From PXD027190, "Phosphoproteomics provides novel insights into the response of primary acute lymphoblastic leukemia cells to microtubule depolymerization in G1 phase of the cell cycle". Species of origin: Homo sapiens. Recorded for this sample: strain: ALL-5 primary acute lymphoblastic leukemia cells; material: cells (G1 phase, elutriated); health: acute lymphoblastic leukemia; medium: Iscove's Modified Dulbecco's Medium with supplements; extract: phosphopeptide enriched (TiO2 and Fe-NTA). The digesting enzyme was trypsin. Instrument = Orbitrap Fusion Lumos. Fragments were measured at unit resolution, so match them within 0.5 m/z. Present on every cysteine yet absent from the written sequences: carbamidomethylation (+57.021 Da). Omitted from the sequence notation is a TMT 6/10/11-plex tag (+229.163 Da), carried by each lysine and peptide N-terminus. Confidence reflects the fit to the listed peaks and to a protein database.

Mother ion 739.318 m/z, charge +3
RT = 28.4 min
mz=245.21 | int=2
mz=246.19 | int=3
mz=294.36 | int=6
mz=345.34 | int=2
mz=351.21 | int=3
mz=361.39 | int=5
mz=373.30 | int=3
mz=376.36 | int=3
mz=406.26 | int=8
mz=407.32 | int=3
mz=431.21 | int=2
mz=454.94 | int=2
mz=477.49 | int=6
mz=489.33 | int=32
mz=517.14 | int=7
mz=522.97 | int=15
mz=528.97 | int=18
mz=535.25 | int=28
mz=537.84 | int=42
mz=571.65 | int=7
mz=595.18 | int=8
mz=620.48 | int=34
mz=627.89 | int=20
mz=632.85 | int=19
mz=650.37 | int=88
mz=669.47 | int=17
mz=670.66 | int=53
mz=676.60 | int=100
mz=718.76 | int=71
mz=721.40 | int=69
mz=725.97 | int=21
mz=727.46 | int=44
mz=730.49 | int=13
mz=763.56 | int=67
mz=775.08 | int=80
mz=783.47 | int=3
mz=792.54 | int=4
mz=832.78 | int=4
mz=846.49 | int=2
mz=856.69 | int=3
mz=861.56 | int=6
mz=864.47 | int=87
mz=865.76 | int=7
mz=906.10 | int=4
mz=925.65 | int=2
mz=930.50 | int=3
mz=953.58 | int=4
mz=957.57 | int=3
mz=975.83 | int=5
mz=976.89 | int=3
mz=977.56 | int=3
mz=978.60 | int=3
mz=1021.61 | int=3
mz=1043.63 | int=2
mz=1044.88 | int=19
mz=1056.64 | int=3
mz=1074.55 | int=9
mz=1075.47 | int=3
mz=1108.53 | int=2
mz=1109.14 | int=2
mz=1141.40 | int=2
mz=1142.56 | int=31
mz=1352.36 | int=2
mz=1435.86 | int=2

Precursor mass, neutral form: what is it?
(m/z − 1.00728) × 3 = 2214.932 Da.

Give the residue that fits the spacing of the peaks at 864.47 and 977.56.
Gap of 113.09 observed, consistent with residue mass 113.08 for leucine or isoleucine (L/I).

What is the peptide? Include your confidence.
* MQPDCS(+79.97)NPLTLDECAR	confident, 99%

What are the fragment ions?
{"246.19": "y2", "361.39": "b1", "406.26": "y3", "407.32": "y3+i", "489.33": "b2 or y8^2", "522.97": "b7-H3PO4^2", "528.97": "y9-H2O^2", "535.25": "y4", "537.84": "y9^2", "620.48": "b8^2", "627.89": "b9-H3PO4^2", "650.37": "y5", "669.47": "y11-H2O^2", "676.60": "b9^2", "727.46": "b10^2", "763.56": "y6", "775.08": "b11-H2O^2", "792.54": "b12-H3PO4^2", "846.49": "y7-H2O", "861.56": "b5", "864.47": "y7", "906.10": "b13^2", "930.50": "b6-H3PO4", "977.56": "y8", "1021.61": "b15^2", "1056.64": "y9-H2O", "1074.55": "y9", "1075.47": "y9+i", "1142.56": "b7"}

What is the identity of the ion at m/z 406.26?
Peak m/z 406.26 -> y3: the last 3 residues (CAR), charge 1+.